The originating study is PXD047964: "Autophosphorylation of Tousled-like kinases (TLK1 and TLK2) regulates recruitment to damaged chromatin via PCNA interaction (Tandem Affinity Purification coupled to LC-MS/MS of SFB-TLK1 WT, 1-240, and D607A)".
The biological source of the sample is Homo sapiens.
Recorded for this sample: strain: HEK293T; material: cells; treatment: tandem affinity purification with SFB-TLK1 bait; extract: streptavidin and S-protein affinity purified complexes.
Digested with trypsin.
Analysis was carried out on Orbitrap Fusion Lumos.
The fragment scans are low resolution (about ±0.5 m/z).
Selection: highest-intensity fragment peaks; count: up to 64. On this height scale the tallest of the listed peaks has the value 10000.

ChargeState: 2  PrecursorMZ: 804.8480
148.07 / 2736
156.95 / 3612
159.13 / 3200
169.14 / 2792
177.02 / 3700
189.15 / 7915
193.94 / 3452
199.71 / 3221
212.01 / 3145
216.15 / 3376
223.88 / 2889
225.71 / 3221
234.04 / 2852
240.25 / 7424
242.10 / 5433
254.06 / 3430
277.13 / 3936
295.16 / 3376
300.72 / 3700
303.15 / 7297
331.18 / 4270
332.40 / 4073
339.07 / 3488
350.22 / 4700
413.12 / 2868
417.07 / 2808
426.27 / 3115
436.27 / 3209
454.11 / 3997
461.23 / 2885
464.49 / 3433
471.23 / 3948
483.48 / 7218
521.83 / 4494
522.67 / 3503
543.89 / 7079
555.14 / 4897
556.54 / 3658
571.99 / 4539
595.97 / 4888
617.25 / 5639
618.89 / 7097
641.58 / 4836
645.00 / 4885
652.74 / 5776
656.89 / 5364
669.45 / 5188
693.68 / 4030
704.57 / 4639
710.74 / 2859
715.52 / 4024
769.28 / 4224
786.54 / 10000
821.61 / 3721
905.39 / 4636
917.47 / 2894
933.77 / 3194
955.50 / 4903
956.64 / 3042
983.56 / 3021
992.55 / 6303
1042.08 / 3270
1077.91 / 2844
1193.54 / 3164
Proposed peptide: ASTNNESSNHSFGSLG
Reliability: good
Mods: none | Chemical formula: C64H97N21O28 | Theoretical neutral mass: 1607.6812 Da | From protein: Serine/threonine-protein kinase tousled-like 1 (TLK1, Q9UKI8) | Precursor neutral mass: 1607.681 Da | Specificity: one end was not made by the enzyme | Order not shown by the fragments: A1-S2, T3-E6, S8-S14, L15-G16
Fragment ions: 189.15: y2 | 905.39: y9 | 992.55: y10 | 159.13: b2 | 617.25: b6 | 710.74: b14(2+) | 242.10: b3-H2O | 471.23: b5-NH3